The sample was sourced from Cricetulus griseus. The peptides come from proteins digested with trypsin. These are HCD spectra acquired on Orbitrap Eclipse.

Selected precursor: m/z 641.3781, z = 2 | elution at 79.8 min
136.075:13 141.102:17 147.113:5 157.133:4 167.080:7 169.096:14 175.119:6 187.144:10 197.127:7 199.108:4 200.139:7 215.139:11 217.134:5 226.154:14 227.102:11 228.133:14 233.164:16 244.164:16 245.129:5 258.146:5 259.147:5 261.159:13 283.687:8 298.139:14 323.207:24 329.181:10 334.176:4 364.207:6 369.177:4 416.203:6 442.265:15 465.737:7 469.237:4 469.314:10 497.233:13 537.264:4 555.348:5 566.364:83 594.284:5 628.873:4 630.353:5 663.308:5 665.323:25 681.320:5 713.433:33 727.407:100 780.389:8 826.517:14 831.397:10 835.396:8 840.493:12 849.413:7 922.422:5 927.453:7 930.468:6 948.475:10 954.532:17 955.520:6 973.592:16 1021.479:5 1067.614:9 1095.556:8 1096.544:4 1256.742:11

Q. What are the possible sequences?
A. ITLNLPASTPVR (almost certain)

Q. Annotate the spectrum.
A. 175.119 = y1, 187.144 = a2, 197.127 = b2-H2O, 215.139 = b2, 329.181 = int TLN, 364.207 = y7 2+, 442.265 = b4, 555.348 = b5, 630.353 = y6, 727.407 = y7, 840.493 = y8, 954.532 = y9, 1067.614 = y10

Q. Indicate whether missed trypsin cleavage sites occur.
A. None present.

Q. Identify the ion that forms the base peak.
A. Ion y7 is the peak at m/z 727.407: the last 7 residues (PASTPVR), charge 1+.